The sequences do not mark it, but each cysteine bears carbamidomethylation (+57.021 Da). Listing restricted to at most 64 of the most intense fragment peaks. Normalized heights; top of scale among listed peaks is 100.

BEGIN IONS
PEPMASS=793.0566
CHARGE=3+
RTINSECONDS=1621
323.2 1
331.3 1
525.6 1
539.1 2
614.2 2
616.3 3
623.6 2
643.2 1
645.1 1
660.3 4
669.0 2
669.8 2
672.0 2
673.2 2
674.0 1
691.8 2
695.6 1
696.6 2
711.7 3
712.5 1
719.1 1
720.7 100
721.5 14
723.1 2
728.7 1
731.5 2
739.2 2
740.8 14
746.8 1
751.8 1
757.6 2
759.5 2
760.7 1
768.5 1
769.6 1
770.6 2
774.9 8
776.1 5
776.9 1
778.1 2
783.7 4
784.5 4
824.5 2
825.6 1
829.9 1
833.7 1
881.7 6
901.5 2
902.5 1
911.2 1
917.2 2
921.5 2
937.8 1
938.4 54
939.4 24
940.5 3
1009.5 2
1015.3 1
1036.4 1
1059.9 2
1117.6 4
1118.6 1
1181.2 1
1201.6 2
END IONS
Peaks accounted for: y6 616.3; y12++ 623.6; b6 660.3; y13++ 672.0; y14-H2O++ 711.7; y14++ 720.7; y9 901.5; y9 isotope 902.5; b8 938.4; b8 isotope 939.4; y11 1117.6; y11 isotope 1118.6
Potential peptides:
  RGESDDYDPPKSEGIDIATAIK [99%]
Precursor error: +1.5 ppm | Bond coverage: 7 of 21 | Neutral mass: 2376.148 Da | Residues the ladder does not order: R1-D6, Y7-D8, S12-E13, G14-D16, I17-K22

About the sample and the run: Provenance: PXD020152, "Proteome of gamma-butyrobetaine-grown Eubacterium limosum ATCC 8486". In terms of species, the sample is from Eubacterium limosum. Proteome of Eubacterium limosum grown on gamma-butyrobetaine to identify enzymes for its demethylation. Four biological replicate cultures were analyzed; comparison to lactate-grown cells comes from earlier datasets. The sample: strain: ATCC 8486; genome: CP019962.1; material: cells; treatment: gamma-butyrobetaine as growth substrate; dose: 50 mM; medium: defined anaerobic low salt medium. The digest was prepared with trypsin. MS instrument: Orbitrap Fusion. Fragments were measured at unit resolution, so match them within 0.5 m/z.